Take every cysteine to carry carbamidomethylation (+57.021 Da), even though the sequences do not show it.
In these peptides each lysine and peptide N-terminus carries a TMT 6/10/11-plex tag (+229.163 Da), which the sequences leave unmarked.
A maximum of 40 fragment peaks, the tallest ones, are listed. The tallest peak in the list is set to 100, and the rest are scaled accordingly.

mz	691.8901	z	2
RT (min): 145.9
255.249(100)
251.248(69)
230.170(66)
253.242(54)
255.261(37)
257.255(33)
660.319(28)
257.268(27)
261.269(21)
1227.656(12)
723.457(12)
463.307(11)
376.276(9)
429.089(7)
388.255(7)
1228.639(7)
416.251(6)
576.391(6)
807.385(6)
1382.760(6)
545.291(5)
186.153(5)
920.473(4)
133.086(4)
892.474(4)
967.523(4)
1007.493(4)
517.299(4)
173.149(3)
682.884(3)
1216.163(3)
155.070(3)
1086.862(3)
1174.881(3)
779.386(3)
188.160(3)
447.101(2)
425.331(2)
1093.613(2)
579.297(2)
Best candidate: WEDFLSK
Conf.: 99%
Monoisotopic mass: 1381.7647 Da | Error: +0.7 ppm | Explained intensity: 30% | Backbone bonds with an ion: 6 of 6 | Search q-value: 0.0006 | Neutral mass: 1381.766 Da
Explained peaks:
| m/z | ion |
|---|---|
| 230.170 | intact tag |
| 376.276 | y(1) |
| 388.255 | a(1) |
| 416.251 | b(1) |
| 463.307 | y(2) |
| 517.299 | a(2) |
| 545.291 | b(2) |
| 576.391 | y(3) |
| 660.319 | b(3) |
| 682.884 | precursor-H2O++ |
| 723.457 | y(4) |
| 807.385 | b(4) |
| 892.474 | a(5) |
| 920.473 | b(5) |
| 967.523 | y(6) |
| 1007.493 | b(6) |

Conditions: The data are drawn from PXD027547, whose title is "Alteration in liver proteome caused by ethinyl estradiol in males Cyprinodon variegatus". The sample was taken from Cyprinodon variegatus. The digestion used trypsin. The instrument used was LTQ Orbitrap Elite.